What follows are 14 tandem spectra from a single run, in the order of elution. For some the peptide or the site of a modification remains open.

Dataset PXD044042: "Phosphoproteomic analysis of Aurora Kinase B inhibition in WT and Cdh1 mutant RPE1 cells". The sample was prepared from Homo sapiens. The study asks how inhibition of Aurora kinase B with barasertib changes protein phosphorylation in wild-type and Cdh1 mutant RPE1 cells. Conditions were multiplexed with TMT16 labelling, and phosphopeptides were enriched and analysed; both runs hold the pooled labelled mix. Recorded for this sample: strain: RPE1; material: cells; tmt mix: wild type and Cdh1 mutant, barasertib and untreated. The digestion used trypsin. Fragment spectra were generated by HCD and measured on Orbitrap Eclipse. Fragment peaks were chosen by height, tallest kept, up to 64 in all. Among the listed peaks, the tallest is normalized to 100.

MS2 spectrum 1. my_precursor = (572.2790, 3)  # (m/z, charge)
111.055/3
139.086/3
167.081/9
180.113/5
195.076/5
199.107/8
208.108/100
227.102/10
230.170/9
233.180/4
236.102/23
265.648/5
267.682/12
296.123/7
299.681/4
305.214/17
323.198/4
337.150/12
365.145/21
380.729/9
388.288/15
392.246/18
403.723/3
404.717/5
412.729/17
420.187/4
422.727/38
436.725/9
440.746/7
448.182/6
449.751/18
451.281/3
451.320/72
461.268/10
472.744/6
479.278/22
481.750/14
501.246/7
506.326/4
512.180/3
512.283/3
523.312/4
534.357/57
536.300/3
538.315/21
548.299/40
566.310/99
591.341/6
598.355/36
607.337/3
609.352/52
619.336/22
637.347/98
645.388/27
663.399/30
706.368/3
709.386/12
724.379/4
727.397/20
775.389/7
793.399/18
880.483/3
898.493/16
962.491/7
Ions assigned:
566.310: b_3
637.347: b_4
451.320: y_1
534.357: y_2-CH4SO
609.352: a_4
548.299: b_3-H2O
598.355: y_2
663.399: y_3-CH4SO
479.278: b_2
619.336: b_4-H2O
538.315: a_3
727.397: y_3
793.399: b_6-H3PO4
392.246: b_1
305.214: cleaved tag
412.729: y_4 2+
709.386: y_3-H2O
267.682: y_2-CH4SO 2+
461.268: b_2-H2O
227.102: int(PE)
380.729: y_4-CH4SO 2+
199.107: int(PE-CO)
724.379: b_5
299.681: y_2 2+
706.368: b_5-H2O
451.281: a_2
403.723: y_4-H2O 2+
Call: [TMTpro]-SSSASS[Phospho]PEM[Oxidation]K[TMTpro] (98%)

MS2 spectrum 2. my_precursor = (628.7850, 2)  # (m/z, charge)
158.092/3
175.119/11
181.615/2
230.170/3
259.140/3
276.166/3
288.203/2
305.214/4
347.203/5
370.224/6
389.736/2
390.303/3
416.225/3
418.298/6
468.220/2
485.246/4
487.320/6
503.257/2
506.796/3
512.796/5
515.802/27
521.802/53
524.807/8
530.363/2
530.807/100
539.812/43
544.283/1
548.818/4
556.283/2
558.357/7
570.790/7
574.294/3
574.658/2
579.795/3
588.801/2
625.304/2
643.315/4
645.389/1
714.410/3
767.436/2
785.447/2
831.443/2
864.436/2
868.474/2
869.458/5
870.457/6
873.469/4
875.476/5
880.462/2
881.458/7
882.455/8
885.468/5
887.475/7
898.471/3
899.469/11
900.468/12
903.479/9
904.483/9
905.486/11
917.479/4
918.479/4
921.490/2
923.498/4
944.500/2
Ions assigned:
175.119: y_1
558.357: b_3-H3PO4
487.320: b_2-H3PO4
418.298: b_1
347.203: y_3
305.214: cleaved tag
574.294: y_6-H3PO4
390.303: a_1
416.225: y_4-H3PO4
579.795: p-H3PO4 2+
259.140: y_2-NH3
158.092: y_1-NH3
276.166: y_2
503.257: y_5-H3PO4
645.389: b_4-H3PO4
Call: [TMTpro]-IS[Phospho]ASS[Phospho]ATR (90%)

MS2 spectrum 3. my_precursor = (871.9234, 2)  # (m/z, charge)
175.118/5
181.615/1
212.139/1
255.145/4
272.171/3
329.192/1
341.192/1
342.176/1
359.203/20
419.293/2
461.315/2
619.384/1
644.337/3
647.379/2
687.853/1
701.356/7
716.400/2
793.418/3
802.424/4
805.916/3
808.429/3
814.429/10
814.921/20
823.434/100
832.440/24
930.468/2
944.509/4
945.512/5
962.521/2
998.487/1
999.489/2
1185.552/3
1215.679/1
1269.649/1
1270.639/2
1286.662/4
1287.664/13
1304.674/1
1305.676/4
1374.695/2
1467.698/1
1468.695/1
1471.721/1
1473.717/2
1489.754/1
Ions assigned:
359.203: y_3
701.356: y_6
175.118: y_1
944.509: b_6-H3PO4
1286.662: b_9-H3PO4
255.145: y_2-NH3
272.171: y_2
461.315: b_1
716.400: b_4-H3PO4
647.379: b_3
619.384: a_3
341.192: y_3-H2O
342.176: y_3-NH3
998.487: y_9-H3PO4
Call: [TMTpro]-RGES[Phospho]LDNLDSPR (98%)

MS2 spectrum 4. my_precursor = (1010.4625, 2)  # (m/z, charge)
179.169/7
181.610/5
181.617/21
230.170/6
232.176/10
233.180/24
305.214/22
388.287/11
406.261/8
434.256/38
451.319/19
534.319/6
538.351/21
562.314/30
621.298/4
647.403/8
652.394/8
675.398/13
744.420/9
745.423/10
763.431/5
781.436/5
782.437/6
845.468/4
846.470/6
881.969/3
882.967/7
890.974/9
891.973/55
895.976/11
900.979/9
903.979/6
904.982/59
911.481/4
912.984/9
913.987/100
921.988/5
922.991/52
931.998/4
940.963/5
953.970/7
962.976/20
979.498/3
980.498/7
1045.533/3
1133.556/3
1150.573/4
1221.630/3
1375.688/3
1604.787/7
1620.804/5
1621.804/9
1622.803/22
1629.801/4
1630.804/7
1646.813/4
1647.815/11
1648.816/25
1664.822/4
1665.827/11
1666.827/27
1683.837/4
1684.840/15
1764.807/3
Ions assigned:
434.256: b_1
562.314: b_2
305.214: cleaved tag
538.351: y_2
451.319: y_1
675.398: b_3
744.420: b_4-H3PO4
652.394: y_3
406.261: a_1
647.403: a_3
534.319: a_2
763.431: y_4-H2O
781.436: y_4
845.468: b_5-H3PO4
979.498: y_6-H3PO4
Call: [TMTpro]-EQLS[Phospho]TS[Phospho]EENSK[TMTpro] (75%); or [TMTpro]-EQLST[Phospho]S[Phospho]EENSK[TMTpro] (20%)
The site of the modification is ambiguous.

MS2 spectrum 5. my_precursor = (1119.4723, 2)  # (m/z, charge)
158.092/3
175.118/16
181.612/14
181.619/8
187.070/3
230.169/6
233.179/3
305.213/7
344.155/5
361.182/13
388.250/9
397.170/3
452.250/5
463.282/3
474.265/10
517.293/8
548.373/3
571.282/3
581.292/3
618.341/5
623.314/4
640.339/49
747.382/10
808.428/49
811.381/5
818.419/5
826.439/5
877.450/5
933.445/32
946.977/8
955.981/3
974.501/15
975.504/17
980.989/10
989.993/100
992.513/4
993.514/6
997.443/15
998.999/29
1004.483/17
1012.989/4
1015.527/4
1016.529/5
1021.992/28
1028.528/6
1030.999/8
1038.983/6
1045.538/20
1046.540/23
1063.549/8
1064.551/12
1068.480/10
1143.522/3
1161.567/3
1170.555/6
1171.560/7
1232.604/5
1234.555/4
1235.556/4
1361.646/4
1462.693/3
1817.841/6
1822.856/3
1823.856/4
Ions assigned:
808.428: y_8-H3PO4
640.339: y_6-H3PO4
933.445: b_6-CH4SO
1004.483: b_7-CH4SO
175.118: y_1
997.443: b_6
361.182: y_3
474.265: y_4
1068.480: b_7
747.382: b_4-CH4SO
517.293: b_2-CH4SO
305.213: cleaved tag
811.381: b_4
344.155: y_3-NH3
618.341: b_3-CH4SO
452.250: b_1
818.419: b_5-CH4SO
1235.556: b_9-H3PO4 M+1
1234.555: b_9-H3PO4
158.092: y_1-NH3
581.292: b_2
1143.522: y_11-H3PO4
Call: [TMTpro]-M[Oxidation]ETEADAPS[Phospho]PAPS[Phospho]LGER (99%)

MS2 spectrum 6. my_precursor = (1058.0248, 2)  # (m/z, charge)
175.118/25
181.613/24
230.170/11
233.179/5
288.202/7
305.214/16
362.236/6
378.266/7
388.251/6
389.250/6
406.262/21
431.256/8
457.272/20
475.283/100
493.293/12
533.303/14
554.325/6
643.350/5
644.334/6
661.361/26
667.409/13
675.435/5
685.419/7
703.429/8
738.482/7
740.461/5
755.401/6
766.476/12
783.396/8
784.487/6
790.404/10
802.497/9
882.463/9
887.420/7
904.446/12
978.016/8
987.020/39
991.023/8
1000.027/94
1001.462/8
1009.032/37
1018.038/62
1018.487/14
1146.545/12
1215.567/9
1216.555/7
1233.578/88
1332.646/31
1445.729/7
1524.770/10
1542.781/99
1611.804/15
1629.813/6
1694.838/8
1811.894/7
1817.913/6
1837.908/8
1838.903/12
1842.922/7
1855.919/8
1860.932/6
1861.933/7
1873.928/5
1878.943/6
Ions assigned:
475.283: b_2-H3PO4
1542.781: y_14
1233.578: y_11
1009.032: p-H3PO4 2+
1332.646: y_12
661.361: y_6
175.118: y_1
406.262: b_1
305.214: cleaved tag
1611.804: y_15-H3PO4
1018.487: y_9
533.303: y_5
1146.545: y_10
904.446: y_8
1524.770: y_14-H2O
790.404: y_7
1215.567: y_11-H2O
882.463: b_5
1001.462: y_9-NH3
783.396: b_4
378.266: a_1
685.419: b_4-H3PO4
1216.555: y_11-NH3
288.202: y_2
887.420: y_8-NH3
1445.729: y_13
755.401: a_4
784.487: b_5-H3PO4
644.334: y_6-NH3
389.250: y_3
643.350: y_6-H2O
Call: [TMTpro]-TS[Phospho]PLVSQNNEQGSTLR (99%)

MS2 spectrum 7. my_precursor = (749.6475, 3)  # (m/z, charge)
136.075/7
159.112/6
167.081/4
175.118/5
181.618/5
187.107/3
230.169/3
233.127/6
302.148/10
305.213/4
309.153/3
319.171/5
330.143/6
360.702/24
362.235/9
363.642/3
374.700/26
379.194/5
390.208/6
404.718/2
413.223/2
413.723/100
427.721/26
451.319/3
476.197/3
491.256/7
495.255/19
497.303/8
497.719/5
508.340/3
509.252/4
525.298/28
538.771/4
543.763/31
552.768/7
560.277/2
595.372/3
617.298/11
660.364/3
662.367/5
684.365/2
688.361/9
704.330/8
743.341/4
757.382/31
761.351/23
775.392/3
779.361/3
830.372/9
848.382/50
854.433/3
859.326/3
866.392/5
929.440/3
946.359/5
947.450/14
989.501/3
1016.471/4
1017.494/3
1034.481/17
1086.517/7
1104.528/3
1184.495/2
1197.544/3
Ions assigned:
848.382: y_10-H3PO4
757.382: b_4-H3PO4
525.298: b_2
761.351: y_9-H3PO4
1034.481: y_12-H3PO4
947.450: y_11-H3PO4
617.298: y_7-H3PO4
302.148: y_3-NH3
362.235: b_1
688.361: b_3
497.303: a_2
704.330: y_8-H3PO4
136.075: immonium Y
491.256: y_5
390.208: y_4
159.112: int(SV-CO)
319.171: y_3
175.118: y_1
946.359: y_10
305.213: cleaved tag
1197.544: y_13-H3PO4
1017.494: b_6-H3PO4
1104.528: b_7-H3PO4
859.326: y_9
187.107: int(SV)
660.364: a_3
854.433: b_5-H3PO4
309.153: y_7-H3PO4 2+
1184.495: b_7-H2O
560.277: y_6-H3PO4
Call: [TMTpro]-GYYS[Phospho]PYSVSGSGS[Phospho]TAGSR (95%)

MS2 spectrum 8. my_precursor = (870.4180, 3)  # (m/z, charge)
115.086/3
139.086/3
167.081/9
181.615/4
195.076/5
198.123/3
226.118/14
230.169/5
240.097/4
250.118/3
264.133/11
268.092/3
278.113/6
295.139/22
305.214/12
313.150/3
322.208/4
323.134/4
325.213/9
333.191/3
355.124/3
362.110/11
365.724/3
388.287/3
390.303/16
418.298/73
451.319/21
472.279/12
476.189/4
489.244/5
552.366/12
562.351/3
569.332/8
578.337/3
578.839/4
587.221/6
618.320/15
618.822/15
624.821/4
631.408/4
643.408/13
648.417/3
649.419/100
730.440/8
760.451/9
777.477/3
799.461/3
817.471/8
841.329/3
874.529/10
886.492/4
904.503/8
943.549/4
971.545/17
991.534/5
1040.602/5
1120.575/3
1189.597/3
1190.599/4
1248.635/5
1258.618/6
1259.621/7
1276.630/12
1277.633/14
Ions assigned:
649.419: y_3
418.298: b_1
295.139: int(PQS-H2O)
451.319: y_1
390.303: a_1
618.822: y_8 2+ M+1
618.320: y_8 2+
1277.633: b_10-H3PO4 M+1
226.118: int(PQ)
643.408: b_3
472.279: y_6-H3PO4 2+
305.214: cleaved tag
552.366: y_2
1276.630: b_10-H3PO4
362.110: int(S[Phospho]PP)
874.529: y_5
325.213: y_3 2+
760.451: y_4-NH3
817.471: b_5
569.332: y_8-H3PO4 2+
904.503: b_6
730.440: b_4
587.221: int(PPS[Phospho]PQ)
1040.602: y_7-H3PO4
991.534: b_7
886.492: b_6-H2O
943.549: y_6-H3PO4
1190.599: b_9-H2O M+1
631.408: y_3-H2O
313.150: int(PQS)
777.477: y_4
1189.597: b_9-H2O
1120.575: b_8
799.461: b_5-H2O
198.123: int(PQ-CO)
Call: [TMTpro]-LPQSSSSESS[Phospho]PPS[Phospho]PQPTK[TMTpro] (70%); or [TMTpro]-LPQSSSSES[Phospho]SPPS[Phospho]PQPTK[TMTpro] (25%)
The site of the modification is ambiguous.

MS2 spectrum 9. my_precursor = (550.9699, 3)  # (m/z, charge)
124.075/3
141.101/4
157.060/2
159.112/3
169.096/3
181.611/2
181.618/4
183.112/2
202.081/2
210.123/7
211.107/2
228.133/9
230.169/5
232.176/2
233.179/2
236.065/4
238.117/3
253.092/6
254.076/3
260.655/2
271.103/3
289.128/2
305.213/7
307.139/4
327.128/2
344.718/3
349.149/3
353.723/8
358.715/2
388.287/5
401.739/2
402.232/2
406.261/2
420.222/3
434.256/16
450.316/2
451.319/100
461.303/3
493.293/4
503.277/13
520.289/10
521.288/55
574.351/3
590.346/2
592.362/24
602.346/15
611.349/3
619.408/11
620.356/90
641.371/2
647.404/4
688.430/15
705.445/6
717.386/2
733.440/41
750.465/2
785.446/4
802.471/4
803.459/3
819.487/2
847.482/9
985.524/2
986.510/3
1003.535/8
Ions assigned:
451.319: y_1
620.356: b_3
521.288: b_2
733.440: b_4
592.362: a_3
434.256: b_1
602.346: b_3-H2O
503.277: b_2-H2O
619.408: y_3-H3PO4
228.133: int(LN)
847.482: b_5
353.723: y_4-H3PO4 2+
1003.535: b_7-H3PO4
305.213: cleaved tag
705.445: a_4
493.293: a_2
406.261: a_1
202.081: int(NS)
717.386: y_3
819.487: a_5
Call: [TMTpro]-ESVLNSS[Phospho]VK[TMTpro] (95%)

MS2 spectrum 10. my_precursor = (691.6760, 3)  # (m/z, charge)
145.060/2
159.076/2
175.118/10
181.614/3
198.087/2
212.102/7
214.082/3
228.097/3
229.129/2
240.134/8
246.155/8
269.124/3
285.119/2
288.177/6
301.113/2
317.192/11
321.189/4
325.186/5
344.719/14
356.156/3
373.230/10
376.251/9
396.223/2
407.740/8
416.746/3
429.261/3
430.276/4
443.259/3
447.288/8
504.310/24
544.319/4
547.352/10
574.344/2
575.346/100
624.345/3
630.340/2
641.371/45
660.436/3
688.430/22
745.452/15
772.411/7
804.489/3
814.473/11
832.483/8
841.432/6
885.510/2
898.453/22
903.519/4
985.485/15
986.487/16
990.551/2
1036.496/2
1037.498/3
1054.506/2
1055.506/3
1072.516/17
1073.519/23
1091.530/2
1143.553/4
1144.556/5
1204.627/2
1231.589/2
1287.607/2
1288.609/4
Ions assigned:
575.346: b_4
641.371: y_6
504.310: b_3
1073.519: y_11-H3PO4 M+1
898.453: y_9-H3PO4
688.430: b_5
1072.516: y_11-H3PO4
986.487: y_10-H3PO4 M+1
745.452: b_6
985.485: y_10-H3PO4
317.192: y_3
814.473: b_7-H2O
547.352: a_4
175.118: y_1
376.251: b_1
832.483: b_7
246.155: y_2
447.288: b_2
772.411: y_7
212.102: int(PN)
841.432: y_8-H3PO4
325.186: int(PNL)
321.189: y_6 2+
544.319: y_5
903.519: b_8
1143.553: y_12-H3PO4
430.276: y_4
624.345: y_6-NH3
660.436: a_5
804.489: a_7
396.223: int(PNLA)
1287.607: y_14-H3PO4
159.076: int(SA)
145.060: int(GS)
885.510: b_8-H2O
990.551: b_9
229.129: y_2-NH3
Call: [TMTpro]-AAGALGSASSGS[Phospho]MPNLAAR (98%)

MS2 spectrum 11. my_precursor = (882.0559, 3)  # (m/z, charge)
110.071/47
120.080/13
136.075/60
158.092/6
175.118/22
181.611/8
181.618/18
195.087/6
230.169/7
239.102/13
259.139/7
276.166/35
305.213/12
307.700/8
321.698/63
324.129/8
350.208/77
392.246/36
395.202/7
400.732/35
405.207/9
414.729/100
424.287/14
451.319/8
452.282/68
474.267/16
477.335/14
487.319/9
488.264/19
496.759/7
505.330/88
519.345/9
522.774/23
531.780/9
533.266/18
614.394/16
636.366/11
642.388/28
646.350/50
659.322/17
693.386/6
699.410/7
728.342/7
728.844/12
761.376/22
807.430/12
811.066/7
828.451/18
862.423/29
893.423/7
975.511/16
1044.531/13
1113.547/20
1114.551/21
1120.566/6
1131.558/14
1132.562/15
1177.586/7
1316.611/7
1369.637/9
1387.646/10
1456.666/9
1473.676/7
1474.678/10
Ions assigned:
414.729: b_5 2+
505.330: b_2
350.208: b_4 2+
321.698: b_3 2+
646.350: y_5
110.071: immonium H
392.246: b_1
276.166: y_2
862.423: y_7
642.388: b_3
522.774: b_7-H2O 2+
761.376: y_6
175.118: y_1
488.264: b_6 2+
828.451: b_5
533.266: y_4
659.322: b_10-H3PO4 2+
614.394: a_3
975.511: b_6
1132.562: y_10-H3PO4 M+1
1131.558: y_10-H3PO4
477.335: a_2
120.080: immonium F
305.213: cleaved tag
405.207: y_3
531.780: b_7 2+
487.319: b_2-H2O
324.129: int(HGE)
699.410: b_4
259.139: y_2-NH3
158.092: y_1-NH3
195.087: int(HG)
Call: [TMTpro]-SLHGEFSAS[Phospho]DSS[Phospho]LTDIQETR (65%); or [TMTpro]-SLHGEFS[Phospho]ASDS[Phospho]SLTDIQETR (15%); or [TMTpro]-SLHGEFSAS[Phospho]DSSLT[Phospho]DIQETR (15%); or [TMTpro]-SLHGEFS[Phospho]ASDSS[Phospho]LTDIQETR (5%)
The site of the modification is ambiguous.
Probably mixed in: [TMTpro]-FPSGNQGGAGPSQGSGGGTGGSVYTEDNDDDLYG, 4+, precursor 881.89. Ions: y_2 239.102, b_3 636.366, b_4 693.386, b_5 807.430, b_9 1120.566, b_10 1177.586

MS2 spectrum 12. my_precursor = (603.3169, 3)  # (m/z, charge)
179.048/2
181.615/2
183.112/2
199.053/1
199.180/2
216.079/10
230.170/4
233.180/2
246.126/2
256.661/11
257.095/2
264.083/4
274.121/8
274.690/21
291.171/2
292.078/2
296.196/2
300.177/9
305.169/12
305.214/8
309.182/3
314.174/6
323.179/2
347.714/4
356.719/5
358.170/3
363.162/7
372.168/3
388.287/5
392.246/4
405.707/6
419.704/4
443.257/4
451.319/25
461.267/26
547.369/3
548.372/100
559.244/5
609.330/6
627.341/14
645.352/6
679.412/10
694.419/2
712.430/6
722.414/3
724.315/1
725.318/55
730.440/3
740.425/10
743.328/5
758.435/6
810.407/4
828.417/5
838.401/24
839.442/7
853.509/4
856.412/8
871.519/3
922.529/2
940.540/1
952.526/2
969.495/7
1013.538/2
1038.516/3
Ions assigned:
548.372: y_2
725.318: b_4-H2O
461.267: b_2-H3PO4
451.319: y_1
838.401: b_5-H2O
274.690: y_2 2+
679.412: y_3
305.214: cleaved tag
274.121: int(IC[Carbamidomethyl])
856.412: b_5
969.495: b_6
839.442: y_4
645.352: b_4-H3PO4
758.435: b_5-H3PO4
743.328: b_4
559.244: b_2
828.417: a_5
392.246: b_1
264.083: int(C[Carbamidomethyl]M-CO)
871.519: b_6-H3PO4
246.126: int(IC[Carbamidomethyl]-CO)
952.526: y_5
292.078: int(C[Carbamidomethyl]M)
Call: [TMTpro]-SS[Phospho]PSIIC[Carbamidomethyl]MPK[TMTpro] (99%)

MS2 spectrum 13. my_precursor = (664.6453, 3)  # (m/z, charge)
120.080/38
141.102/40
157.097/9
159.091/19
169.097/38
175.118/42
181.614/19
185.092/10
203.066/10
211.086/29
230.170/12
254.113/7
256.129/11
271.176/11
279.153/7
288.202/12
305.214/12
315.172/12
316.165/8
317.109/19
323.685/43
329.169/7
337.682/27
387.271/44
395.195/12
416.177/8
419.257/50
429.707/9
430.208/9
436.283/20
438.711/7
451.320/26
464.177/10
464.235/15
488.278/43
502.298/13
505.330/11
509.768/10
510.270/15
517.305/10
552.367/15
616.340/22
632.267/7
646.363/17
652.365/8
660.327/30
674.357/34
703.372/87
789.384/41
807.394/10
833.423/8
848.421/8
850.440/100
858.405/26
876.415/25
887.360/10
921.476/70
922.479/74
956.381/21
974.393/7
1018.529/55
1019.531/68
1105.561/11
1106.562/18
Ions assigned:
850.440: y_7
703.372: y_6
922.479: y_8 M+1
921.476: y_8
1019.531: y_9 M+1
1018.529: y_9
419.257: b_1
387.271: y_3
488.278: b_2-H3PO4
175.118: y_1
789.384: b_4-H3PO4
141.102: int(PA-CO)
169.097: int(PA)
120.080: immonium F
674.357: b_3-H3PO4
876.415: b_5-H3PO4
616.340: y_5
956.381: b_5-H2O
317.109: int(SND)
159.091: immonium W
502.298: y_4
305.214: cleaved tag
288.202: y_2
256.129: int(SPA)
271.176: y_2-NH3
1105.561: y_10
185.092: int(SP)
887.360: b_4
509.768: y_9 2+
203.066: int(DS)
464.177: int(FSND)
157.097: int(SP-CO)
416.177: int(SNDV)
316.165: int(PAF)
974.393: b_5
632.267: int(PAFSND)
Call: [TMTpro]-NS[Phospho]WDSPAFSNDVIR (99%)

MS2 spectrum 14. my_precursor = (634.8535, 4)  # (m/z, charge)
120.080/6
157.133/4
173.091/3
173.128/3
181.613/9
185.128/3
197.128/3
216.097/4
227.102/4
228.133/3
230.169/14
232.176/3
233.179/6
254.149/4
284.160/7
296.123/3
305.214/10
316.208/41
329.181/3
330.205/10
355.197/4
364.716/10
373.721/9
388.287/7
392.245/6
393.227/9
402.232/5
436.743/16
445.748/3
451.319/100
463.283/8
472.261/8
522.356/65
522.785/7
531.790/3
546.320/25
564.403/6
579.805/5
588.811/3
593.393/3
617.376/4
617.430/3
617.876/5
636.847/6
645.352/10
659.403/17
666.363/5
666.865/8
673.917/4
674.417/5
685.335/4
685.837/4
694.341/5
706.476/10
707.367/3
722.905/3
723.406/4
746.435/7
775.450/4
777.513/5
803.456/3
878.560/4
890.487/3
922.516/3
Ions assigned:
451.319: y_1
522.356: y_2
546.320: b_3-H3PO4
659.403: b_4-H3PO4
305.214: cleaved tag
706.476: y_4
463.283: b_2
746.435: b_5-H3PO4
392.245: b_1
777.513: y_5
157.133: int(LA-CO)
216.097: int(TN)
878.560: y_6
228.133: int(NL)
617.430: y_3-H2O
803.456: b_6-H3PO4
173.091: int(AT)
329.181: int(TNL)
890.487: b_7-H3PO4
185.128: int(LA)
Call: [TMTpro]-SAT[Phospho]LSGSATNLASLTAALAK[TMTpro] (98%)